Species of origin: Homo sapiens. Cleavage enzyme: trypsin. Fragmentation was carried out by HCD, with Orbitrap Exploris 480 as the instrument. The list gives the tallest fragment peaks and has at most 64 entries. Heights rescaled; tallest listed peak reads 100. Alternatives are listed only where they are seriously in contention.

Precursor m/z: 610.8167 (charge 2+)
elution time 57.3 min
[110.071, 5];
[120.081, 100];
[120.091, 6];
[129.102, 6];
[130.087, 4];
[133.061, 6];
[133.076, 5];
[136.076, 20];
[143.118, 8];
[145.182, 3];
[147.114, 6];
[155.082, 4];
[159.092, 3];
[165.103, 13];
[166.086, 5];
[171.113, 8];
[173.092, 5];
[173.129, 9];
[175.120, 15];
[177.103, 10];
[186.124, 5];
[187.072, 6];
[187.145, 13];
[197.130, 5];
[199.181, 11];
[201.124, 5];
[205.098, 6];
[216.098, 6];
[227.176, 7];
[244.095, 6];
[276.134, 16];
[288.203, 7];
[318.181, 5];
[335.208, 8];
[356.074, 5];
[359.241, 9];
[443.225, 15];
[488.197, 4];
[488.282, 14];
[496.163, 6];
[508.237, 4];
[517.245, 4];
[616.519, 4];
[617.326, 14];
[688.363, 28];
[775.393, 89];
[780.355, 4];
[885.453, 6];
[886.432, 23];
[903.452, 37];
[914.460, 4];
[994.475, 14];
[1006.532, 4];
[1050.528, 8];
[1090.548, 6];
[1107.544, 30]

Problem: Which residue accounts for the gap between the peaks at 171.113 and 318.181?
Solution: They sit 147.068 apart, and that matches phenylalanine (F) (residue mass 147.068).

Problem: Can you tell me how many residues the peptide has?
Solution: Residues: 11.

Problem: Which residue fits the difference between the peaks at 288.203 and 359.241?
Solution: The gap amounts to 71.038; the matching residue is alanine (A) at residue mass 71.037.

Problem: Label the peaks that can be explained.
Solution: 120.081 is Imm-F | 143.118 is a(2)+ | 171.113 is b(2)+ | 175.120 is y(1)+ | 177.103 is int(GF-CO) | 205.098 is int(GF) | 216.098 is int(QS) | 276.134 is int(FQ) | 288.203 is y(2)+ | 318.181 is b(3)+ | 359.241 is y(3)+ | 443.225 is y(8)-H2O++ | 488.282 is y(4)+ | 517.245 is y(9)-NH3++ | 617.326 is y(5)+ | 688.363 is y(6)+ | 775.393 is y(7)+ | 885.453 is y(8)-H2O+ | 886.432 is y(8)-NH3+ | 903.452 is y(8)+ | 1050.528 is y(9)+ | 1107.544 is y(10)+

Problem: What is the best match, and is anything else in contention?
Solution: LGFQSAEEALR
Confidence: 0.99

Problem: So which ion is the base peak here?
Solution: The ion Imm-F accounts for m/z 120.081: the immonium ion of phenylalanine.

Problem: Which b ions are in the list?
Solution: b2 and b3.

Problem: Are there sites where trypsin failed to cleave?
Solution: No.

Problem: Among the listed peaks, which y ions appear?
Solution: y1, y2, y3, y4, y5, y6, y7, y8, y9 and y10.